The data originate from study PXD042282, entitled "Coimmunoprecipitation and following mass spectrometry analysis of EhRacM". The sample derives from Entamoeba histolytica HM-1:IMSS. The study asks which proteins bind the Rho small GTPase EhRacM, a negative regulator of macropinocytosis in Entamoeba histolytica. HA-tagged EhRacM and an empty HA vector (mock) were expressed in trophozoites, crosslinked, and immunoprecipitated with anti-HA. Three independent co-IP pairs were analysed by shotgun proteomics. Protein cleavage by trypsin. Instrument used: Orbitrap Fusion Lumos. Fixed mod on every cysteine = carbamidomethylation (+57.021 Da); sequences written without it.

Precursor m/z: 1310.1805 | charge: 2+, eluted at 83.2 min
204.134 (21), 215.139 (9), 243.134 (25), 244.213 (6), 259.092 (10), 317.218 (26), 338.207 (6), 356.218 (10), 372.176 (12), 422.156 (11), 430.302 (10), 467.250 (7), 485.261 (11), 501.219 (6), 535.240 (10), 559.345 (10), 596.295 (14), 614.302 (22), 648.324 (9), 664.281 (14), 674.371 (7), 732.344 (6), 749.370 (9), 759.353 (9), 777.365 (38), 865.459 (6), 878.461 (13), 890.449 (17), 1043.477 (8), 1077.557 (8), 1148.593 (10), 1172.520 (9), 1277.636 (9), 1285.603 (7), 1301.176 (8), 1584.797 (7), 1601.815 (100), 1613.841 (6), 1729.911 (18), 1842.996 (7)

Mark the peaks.
204.134: y2+ | 215.139: a2+ | 243.134: b2+ | 259.092: int EE | 317.218: y3+ | 338.207: b3-H2O+ | 356.218: b3+ | 372.176: int IEE | 422.156: int EEY | 430.302: y4+ | 467.250: b4-H2O+ | 485.261: b4+ | 535.240: int IEEY | 559.345: y5+ | 596.295: b5-H2O+ | 614.302: b5+ | 674.371: y6+ | 749.370: a6+ | 759.353: b6-H2O+ | 777.365: b6+ | 865.459: y16++ | 878.461: y8+ | 890.449: b7+ | 1077.557: y10+ | 1148.593: y11+ | 1277.636: y12+ | 1301.176: precursor-H2O++ | 1584.797: y15-NH3+ | 1601.815: y15+ | 1613.841: b14+ | 1729.911: y16+ | 1842.996: y17+

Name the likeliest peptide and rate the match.
ELIEEYLKPQVEAAQGFDEILGK
Reliability: almost certain
Competing matches: n/a

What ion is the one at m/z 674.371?
Peak at m/z 674.371, assigned y6+: the last 6 residues (DEILGK), charge 1+.

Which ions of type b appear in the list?
b2, b3, b4, b5, b6, b7 and b14.

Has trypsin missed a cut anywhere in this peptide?
Zero.

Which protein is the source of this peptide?
Adenylyl cyclase-associated protein (EHI_136150, C4M295), residues 59 to 81.